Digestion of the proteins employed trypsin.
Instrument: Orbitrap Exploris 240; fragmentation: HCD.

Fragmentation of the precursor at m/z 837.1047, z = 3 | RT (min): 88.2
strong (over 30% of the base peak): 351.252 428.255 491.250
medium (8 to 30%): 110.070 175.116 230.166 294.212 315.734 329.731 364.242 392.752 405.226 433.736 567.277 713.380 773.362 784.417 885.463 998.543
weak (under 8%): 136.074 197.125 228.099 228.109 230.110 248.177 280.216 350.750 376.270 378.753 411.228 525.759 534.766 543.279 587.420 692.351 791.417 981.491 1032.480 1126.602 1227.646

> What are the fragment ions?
{"175.116": "y1", "428.255": "y4", "543.279": "y5", "713.380": "y7", "784.417": "y8", "885.463": "y9", "998.543": "y10", "1126.602": "y11", "1227.646": "y12", "587.420": "b1", "294.212": "b1++", "329.731": "b2++", "405.226": "b3++", "433.736": "b4++", "981.491": "b5", "491.250": "b5++", "534.766": "b6++", "692.351": "b9++", "411.228": "y4-NH3", "525.759": "b6-H2O++", "197.125": "int PV", "230.110": "int TQ", "230.166": "cleaved tag"}

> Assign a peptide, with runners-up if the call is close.
1. (+229.16)-K(+229.16)AC(+47.98)GDSTLTQITAGLDPVGR [strong, 90%]

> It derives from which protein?
Guanine nucleotide-binding protein G(I)/G(S)/G(T) subunit beta-2 (Gnb2, P62880), residues 23 to 42.

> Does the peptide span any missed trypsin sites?
1, after K1.

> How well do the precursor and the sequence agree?
The computed m/z is 837.1159; the error is therefore -13.4 ppm.

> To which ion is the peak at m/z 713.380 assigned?
For m/z 713.380, the assignment is y7: the last 7 residues (GLDPVGR), charge 1+.